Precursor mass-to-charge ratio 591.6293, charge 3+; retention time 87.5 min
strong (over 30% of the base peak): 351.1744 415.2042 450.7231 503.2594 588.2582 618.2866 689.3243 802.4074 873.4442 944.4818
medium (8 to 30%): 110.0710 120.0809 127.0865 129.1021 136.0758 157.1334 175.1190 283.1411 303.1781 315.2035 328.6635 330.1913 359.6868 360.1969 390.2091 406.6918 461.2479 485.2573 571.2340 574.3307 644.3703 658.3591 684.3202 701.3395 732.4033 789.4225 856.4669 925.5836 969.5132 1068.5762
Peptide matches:
- KQCANLQNAIADAEQR (confidence 90%)
Modifications: none; Theoretical neutral mass: 1771.8635 Da; Mass error: +1.4 ppm; Explained intensity: 41%; Taxon: Homo sapiens; Order taken from the database: K1-N8, A13-E14
Fragment assignments:
y1	175.1190
y2	303.1781
y4	503.2594
y5	618.2866
y6	689.3243
y7	802.4074
y8	873.4442
b8++	450.7231
b2-H2O++	120.0809

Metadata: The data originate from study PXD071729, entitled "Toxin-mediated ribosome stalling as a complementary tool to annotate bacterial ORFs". Sample organism: Mycobacterium tuberculosis H37Rv. Digest: trypsin. Analysis was carried out on Orbitrap Eclipse.